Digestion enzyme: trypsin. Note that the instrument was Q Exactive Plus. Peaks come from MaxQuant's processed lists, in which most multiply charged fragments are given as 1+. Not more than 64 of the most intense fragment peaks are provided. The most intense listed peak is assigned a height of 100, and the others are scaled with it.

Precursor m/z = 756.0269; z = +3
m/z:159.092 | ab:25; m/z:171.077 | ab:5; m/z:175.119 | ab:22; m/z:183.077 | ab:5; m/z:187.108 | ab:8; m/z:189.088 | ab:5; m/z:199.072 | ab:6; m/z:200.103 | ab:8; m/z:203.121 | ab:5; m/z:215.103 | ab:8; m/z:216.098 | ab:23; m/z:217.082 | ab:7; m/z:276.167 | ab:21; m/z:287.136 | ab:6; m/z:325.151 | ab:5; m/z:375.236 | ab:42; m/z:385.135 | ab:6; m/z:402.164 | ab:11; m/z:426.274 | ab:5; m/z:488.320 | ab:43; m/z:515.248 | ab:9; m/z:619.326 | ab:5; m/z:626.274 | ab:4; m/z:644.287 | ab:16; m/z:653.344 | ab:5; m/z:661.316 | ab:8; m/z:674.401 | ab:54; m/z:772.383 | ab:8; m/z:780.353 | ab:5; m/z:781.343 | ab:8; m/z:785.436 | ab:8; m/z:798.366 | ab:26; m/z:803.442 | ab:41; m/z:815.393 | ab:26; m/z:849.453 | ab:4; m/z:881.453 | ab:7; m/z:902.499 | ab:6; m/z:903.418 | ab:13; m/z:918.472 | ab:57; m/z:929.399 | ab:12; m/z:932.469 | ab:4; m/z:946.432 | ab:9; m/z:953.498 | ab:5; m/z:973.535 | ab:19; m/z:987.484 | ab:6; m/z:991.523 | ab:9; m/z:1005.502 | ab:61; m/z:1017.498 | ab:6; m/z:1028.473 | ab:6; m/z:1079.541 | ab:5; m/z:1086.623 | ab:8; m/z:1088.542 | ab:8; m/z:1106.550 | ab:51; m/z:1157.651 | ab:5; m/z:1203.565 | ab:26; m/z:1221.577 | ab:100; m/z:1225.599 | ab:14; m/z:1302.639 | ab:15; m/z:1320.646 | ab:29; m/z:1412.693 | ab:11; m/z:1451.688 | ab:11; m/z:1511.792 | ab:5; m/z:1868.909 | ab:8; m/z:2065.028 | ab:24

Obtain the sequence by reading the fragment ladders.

For the precursor at m/z 756.0269 in charge state 3+, the neutral mass is 2265.059 Da.

y-ion ladder, read starting at the C-terminus, from H2O plus a proton (19.018):
y1 175.119: +156.101 = R
y2 276.167: +101.048 = T
y3 375.236: +99.069 = V
y4 488.320: +113.084 = L/I
y5 674.401: +186.081 = W
y6 803.442: +129.041 = E
y7 918.472: +115.030 = D
y8 1005.502: +87.030 = S
y9 1106.550: +101.048 = T
y10 1221.577: +115.027 = D
y11 1320.646: +99.069 = V
y12 1451.688: +131.042 = M
End of the y ladder to MH+: 814.38 = a gap, left open

The b series goes from the N-terminus, and its starting value is a proton (1.007):
b2 216.098: +215.091 = a gap consistent with N + T, or Q + S
b3 287.136: +71.038 = A
b4 402.164: +115.028 = D
b5 515.248: +113.084 = L/I
b6 644.287: +129.039 = E
b7 815.393: +171.106 = K(+43.01)
b8 946.432: +131.039 = M

Combined: <gap 215.091>ADLEK[Carbamyl]MVDTSDEWLVTR. These steps give only the mass of each gap. L stands for leucine or isoleucine, which have the same mass.

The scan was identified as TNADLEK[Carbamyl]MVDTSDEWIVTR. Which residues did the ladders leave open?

Gap 215.091 -> TN (215.091)
Calculated mass 2265.058 Da; observed 2265.059 Da.

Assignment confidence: 90%
Peak labels:
159.092	W immonium
171.077	int(TS-H2O)
175.119	y1
187.108	int(VD-CO)
189.088	int(TS)
199.072	b2-NH3
215.103	int(VD)
216.098	b2
217.082	int(DT)
276.167	y2
287.136	b3
375.236	y3
385.135	b4-NH3
402.164	b4
488.320	y4
515.248	b5
626.274	b6-H2O
644.287	b6
674.401	y5
785.436	y6-H2O
798.366	b7-NH3
803.442	y6
815.393	b7
918.472	y7
929.399	b8-NH3
946.432	b8
987.484	y8-H2O
1005.502	y8
1028.473	b9-NH3
1088.542	y9-H2O
1106.550	y9
1203.565	y10-H2O
1221.577	y10
1302.639	y11-H2O
1320.646	y11
1451.688	y12